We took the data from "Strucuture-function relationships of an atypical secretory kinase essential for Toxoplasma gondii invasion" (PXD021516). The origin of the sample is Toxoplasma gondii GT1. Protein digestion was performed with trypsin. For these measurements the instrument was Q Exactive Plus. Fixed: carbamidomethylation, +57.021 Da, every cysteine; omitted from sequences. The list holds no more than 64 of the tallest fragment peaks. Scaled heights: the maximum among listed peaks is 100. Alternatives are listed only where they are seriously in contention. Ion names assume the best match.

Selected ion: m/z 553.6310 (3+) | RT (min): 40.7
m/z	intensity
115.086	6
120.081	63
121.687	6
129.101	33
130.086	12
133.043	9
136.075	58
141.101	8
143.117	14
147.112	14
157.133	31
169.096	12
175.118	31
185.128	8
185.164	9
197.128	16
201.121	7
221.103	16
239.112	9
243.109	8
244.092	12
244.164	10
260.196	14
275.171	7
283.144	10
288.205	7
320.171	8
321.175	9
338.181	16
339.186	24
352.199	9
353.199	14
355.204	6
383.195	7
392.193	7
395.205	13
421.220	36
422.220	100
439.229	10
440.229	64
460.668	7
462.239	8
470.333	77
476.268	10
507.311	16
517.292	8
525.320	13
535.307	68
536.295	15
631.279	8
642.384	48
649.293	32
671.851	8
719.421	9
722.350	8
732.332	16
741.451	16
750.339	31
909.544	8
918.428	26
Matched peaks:
m/z 120.08: F immonium
m/z 129.10: y1-H2O
m/z 130.09: y1-NH3
m/z 147.11: y1
m/z 260.20: y2
m/z 383.20: int. GDPL
m/z 470.33: y4
m/z 631.28: b5-H2O
m/z 642.38: y6
m/z 649.29: b5
m/z 722.35: a6
m/z 732.33: b6-H2O
m/z 741.45: y7
m/z 750.34: b6
m/z 909.54: y9
m/z 918.43: b8
Suggested sequence: ETRFDTPAVGDPLLK 99%
Calculated mass: 1657.8675 Da
Error: +2.2 ppm
Share of listed intensity explained: 35%
Bond coverage: 7 of 14
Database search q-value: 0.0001
Protein match: glutamate--tRNA ligase (TGGT1_263870, S7WDQ1)
Residues: 755-769
Residues whose order the peaks leave open: E1-D5, P7-A8, G10-D11, P12-L13